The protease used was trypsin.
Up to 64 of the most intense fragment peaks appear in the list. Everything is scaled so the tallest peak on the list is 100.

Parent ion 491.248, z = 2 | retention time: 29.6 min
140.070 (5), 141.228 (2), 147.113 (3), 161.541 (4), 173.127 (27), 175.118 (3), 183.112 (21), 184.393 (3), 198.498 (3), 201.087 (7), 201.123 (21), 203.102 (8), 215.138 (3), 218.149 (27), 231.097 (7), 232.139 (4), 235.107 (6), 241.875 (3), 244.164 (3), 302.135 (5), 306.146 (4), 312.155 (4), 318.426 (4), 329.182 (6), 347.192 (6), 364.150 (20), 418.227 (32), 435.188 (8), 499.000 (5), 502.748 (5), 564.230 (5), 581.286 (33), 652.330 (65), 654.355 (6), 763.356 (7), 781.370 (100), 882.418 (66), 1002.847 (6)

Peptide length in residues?
Peptide length = 9 residues.

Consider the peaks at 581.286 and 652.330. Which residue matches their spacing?
Gap: 71.044 | Match: alanine (A) | Residue mass: 71.037

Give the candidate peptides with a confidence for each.
VTEAYAEAK
Confidence: confident

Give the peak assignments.
y1	147.113
a2	173.127
b2-H2O	183.112
int(EA)	201.087
b2	201.123
int(TE-CO)	203.102
y2	218.149
int(TE)	231.097
int(AY)	235.107
int(TEA)	302.135
int(AYA)	306.146
b3-H2O	312.155
y3-H2O	329.182
y3	347.192
int(EAY)	364.150
y4	418.227
int(EAYA)	435.188
y5	581.286
y6	652.330
y7-H2O	763.356
y7	781.370
y8	882.418

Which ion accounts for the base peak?
The ion observed at m/z 781.370 is y7. It represents the last 7 residues (EAYAEAK), charge 1+.